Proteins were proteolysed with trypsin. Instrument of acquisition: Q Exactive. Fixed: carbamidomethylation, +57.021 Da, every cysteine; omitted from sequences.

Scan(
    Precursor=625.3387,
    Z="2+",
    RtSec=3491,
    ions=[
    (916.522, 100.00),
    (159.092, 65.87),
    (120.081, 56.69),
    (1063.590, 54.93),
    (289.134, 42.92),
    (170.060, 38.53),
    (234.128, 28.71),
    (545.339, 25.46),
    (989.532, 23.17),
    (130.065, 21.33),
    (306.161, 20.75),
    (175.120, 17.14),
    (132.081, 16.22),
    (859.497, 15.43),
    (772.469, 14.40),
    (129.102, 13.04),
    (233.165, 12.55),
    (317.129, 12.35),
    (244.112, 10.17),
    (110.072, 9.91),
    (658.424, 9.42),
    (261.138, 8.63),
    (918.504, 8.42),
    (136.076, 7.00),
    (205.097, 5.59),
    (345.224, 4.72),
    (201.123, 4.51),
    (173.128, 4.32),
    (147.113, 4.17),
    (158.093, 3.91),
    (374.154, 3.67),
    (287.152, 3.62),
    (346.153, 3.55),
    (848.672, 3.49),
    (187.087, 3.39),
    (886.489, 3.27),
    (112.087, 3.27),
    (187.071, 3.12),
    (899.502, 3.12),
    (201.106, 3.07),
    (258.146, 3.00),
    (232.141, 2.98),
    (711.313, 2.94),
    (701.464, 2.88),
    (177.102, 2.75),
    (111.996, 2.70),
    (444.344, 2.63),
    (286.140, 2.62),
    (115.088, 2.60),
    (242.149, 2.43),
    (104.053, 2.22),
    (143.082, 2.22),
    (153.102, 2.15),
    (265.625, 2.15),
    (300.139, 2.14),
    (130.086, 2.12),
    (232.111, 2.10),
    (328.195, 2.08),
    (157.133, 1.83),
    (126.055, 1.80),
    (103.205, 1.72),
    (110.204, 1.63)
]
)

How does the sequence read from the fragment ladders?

The precursor ion (m/z 625.3387, charge 2+) has a neutral mass of 1248.663 Da.

With water plus a proton (19.018) as the starting point, the y ladder from the C-terminus reads:
y1 175.120: +156.102 = R
y2 232.141: +57.021 = G
y3 345.224: +113.083 = L/I
y5 545.339: +200.115 = perhaps L/I + S, or T + V (order unknown)
y6 658.424: +113.085 = L/I
y7 772.469: +114.045 = N
y8 859.497: +87.028 = S
y9 916.522: +57.025 = G
y10 1063.590: +147.068 = F
Interval from the last y ion to the full peptide (MH+): 186.08 = W

So far the sequence reads WFGSNL{200.115}LGR, with masses in place of the unread parts. Any L could be I.

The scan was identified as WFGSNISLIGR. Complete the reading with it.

200.115 Da is SL, whose residues add up to 200.116.
Calculated mass 1248.662 Da; observed 1248.663 Da.

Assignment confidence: 0.99
Interpreted peaks: Imm-R-NH3 (112.087), Imm-F (120.081), y1-NH3 (158.093), Imm-W (159.092), internal IS-CO (173.128), y1 (175.120), internal FG-CO (177.102), internal IS (201.123), internal FG (205.097), y2 (232.141), a2 (306.161), y3-NH3 (328.195), y3 (345.224), y5 (545.339), y6 (658.424), y7 (772.469), y8 (859.497), y9-NH3 (899.502), y9 (916.522), y10 (1063.590)